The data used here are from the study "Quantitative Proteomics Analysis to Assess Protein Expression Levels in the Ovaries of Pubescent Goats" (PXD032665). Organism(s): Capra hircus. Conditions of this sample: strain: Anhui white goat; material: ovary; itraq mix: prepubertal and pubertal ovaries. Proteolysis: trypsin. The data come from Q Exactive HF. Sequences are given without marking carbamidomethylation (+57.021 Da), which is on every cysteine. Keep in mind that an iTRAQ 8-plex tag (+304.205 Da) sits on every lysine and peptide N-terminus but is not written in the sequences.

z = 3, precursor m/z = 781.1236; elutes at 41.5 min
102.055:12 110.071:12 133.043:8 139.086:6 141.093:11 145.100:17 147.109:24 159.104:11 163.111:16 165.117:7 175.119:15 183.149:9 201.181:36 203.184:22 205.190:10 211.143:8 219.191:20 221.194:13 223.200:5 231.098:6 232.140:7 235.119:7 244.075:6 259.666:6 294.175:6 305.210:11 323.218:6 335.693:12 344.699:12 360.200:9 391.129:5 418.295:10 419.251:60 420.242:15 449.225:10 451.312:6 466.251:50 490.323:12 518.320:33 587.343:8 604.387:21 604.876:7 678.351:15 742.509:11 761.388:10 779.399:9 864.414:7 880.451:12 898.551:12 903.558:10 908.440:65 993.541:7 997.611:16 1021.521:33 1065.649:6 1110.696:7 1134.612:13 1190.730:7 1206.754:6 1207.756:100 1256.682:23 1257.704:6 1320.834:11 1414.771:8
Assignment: NVCTELLPIVKPHGR
Certainty: almost certain, 99%
Mods: only the fixed ones; Elemental formula: C90[13C]14H177N29[15N]2O27S; Precursor error: -3.1 ppm; Matched intensity: 62%; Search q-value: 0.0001; Measured neutral mass: 2340.349 Da; Order not shown by the fragments: P12-H13
Peak annotations: {"imm(E)": 102.055, "imm(H)": 110.071, "imm(C(cam))": 133.043, "y(1)": 175.119, "int. LP-CO": 183.149, "int. LP": 211.143, "int. TE": 231.098, "y(2)": 232.140, "int. PH": 235.119, "cleaved tag": 305.210, "int. CTE": 391.129, "b(1)": 419.251, "y(4)-NH3": 449.225, "y(4)": 466.251, "a(2)": 490.323, "b(2)": 518.320, "y(8) 2+": 604.387, "b(3)": 678.351, "int. PIVK": 742.509, "b(4)-H2O": 761.388, "b(4)": 779.399, "a(5)": 880.451, "y(5)": 898.551, "b(5)": 908.440, "y(6)": 997.611, "b(6)": 1021.521, "y(7)": 1110.696, "b(7)": 1134.612, "y(8)-NH3": 1190.730, "y(8)": 1207.756, "y(9)": 1320.834}